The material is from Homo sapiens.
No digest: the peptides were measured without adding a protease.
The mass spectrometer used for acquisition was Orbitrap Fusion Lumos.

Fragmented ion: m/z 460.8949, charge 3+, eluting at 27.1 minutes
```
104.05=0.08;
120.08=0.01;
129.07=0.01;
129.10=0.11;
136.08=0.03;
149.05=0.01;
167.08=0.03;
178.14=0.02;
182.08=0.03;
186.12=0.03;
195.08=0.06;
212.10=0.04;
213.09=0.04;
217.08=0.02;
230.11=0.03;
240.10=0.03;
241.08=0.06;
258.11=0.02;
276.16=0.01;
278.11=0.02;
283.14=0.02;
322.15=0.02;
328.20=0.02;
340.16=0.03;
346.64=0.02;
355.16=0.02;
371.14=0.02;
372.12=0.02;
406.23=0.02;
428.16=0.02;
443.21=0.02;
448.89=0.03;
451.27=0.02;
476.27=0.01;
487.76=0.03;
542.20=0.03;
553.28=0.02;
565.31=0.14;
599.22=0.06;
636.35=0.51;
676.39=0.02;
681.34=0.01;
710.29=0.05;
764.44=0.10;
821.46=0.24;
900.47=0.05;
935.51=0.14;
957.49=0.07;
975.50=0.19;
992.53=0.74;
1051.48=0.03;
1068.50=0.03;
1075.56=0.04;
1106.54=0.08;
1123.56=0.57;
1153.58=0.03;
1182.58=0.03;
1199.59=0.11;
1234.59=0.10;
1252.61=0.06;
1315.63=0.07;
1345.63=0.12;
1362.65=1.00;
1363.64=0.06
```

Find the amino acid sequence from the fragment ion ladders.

With m/z 460.8949 and charge 3+, the precursor has a neutral mass of 1379.663 Da.

The y-ion series, read from the C-terminus, with a start of 19.018 (water plus a proton):
y1 182.08: +163.06 = Y
y3 451.27: +269.19 = a gap (could be L/I + R, in either order)
y4 565.31: +114.04 = N
y5 636.35: +71.04 = A
y6 764.44: +128.09 = K
y7 821.46: +57.02 = G
y8 935.51: +114.05 = N
y9 992.53: +57.02 = G
y10 1123.56: +131.03 = M
y11 1252.61: +129.05 = E
Remaining mass between the last y ion and MH+: 128.06 = Q

b ions, from the N-terminus, starting at a proton (1.007):
b2 258.11: +257.10 = a gap (could be A + W, or E + Q, in either order)
b? 1199.59: +941.48 = unidentified residues
MH+ - H2O - last b ion: 163.07 = Y

What the steps support is QEMGNGKAN<269.19>Y; they leave the rest open.

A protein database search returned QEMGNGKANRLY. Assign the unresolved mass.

269.19: RL, 269.185 by calculation
Total: 1379.662 Da calculated, 1379.663 Da from the precursor.

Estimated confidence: secure, 99%
Peak labels: y(9) = 992.53, y(10) = 1123.56, y(5) = 636.35, y(7) = 821.46, y(9)-NH3 = 975.50, y(4) = 565.31, y(8) = 935.51, b(11) = 1199.59, y(11)-H2O = 1234.59, y(6) = 764.44, y(10)-NH3 = 1106.54, imm. M = 104.05, y(11) = 1252.61, b(2)-NH3 = 241.08, b(6)-H2O = 599.22, b(2)-H2O = 240.10, b(10)-H2O = 1068.50, b(5)-H2O = 542.20, internal-GK = 186.12, imm. Y = 136.08, y(1) = 182.08, b(11)-NH3 = 1182.58, a(2) = 230.11, b(3)-NH3 = 372.12, b(4)-H2O = 428.16, y(3) = 451.27, b(2) = 258.11, b(3)-H2O = 371.14